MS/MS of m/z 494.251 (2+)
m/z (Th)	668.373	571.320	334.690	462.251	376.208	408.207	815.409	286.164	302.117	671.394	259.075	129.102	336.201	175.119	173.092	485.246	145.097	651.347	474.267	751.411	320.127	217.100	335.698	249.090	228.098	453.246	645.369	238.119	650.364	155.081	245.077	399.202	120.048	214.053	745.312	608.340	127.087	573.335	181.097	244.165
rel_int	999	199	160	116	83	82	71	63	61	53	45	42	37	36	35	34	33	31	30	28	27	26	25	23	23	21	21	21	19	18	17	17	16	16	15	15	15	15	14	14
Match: ATM(+15.99)PPAVER (confidence 0.99)
Chemical formula: C41H70N12O14S | Theoretical neutral mass: 986.4855 Da | Intensity explained: 83% | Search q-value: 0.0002 | Protein match: Probable ATP-dependent RNA helicase DDX23 (DDX23, Q9BUQ8) | Protein positions: 607-615 | Species: Homo sapiens | Observed mass: 986.487 Da
Peaks accounted for: 175.119 is y1, 474.267 is y4, 571.320 is y5, 286.164 is y5²⁺, 668.373 is y6, 334.690 is y6²⁺, 815.409 is y7, 408.207 is y7²⁺, 173.092 is b2, 320.127 is b3, 650.364 is y6-H2O, 651.347 is y6-NH3, 751.411 is y7-CH4SO, 376.208 is y7-CH4SO²⁺, 399.202 is y7-H2O²⁺, 155.081 is b2-H2O, 302.117 is b3-H2O, 145.097 is a2, 462.251 is precursor-CH4SO²⁺, 485.246 is precursor-H2O²⁺, 249.090 is TM(+15.99) internal

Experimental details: In terms of species, the sample is from Homo sapiens. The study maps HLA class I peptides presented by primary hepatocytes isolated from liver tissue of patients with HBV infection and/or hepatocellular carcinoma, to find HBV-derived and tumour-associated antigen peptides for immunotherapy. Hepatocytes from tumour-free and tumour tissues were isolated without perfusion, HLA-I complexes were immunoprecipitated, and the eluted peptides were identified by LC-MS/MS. Conditions of this sample: extract: HLA-I bound peptides (immunoprecipitation). Note that the peptides were measured with no protease digestion. Data were collected with HCD fragmentation on Orbitrap Fusion Lumos.